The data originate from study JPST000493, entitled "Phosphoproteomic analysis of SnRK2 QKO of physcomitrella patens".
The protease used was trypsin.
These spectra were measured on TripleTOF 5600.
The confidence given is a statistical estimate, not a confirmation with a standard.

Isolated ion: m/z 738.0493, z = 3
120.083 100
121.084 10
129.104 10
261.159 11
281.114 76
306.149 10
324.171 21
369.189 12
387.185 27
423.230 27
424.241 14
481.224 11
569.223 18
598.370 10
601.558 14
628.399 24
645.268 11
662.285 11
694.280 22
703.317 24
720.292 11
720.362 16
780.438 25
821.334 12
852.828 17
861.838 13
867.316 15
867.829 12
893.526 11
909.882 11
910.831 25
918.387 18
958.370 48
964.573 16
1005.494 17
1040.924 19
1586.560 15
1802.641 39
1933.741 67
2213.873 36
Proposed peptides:
1) SVHVPLFIANEDM[Oxidation]DPGTLIK: 0.90
Modified residues: oxidation on M13 | Elemental formula: C99H158N24O31S | Monoisotopic mass: 2211.1246 Da | Share of listed intensity explained: 27% | Bond coverage: 7 of 19 | Observed mass: 2211.126 Da | Stretches of unproven order: S1-H3, P5-F7, N10-E11, D12-D14, P15-K20
Fragment annotation: y6 (628.399); y9 (1005.494); b3 (324.171); b4 (423.230); b7 (780.438); b8 (893.526); b9 (964.573); imm. F (120.083)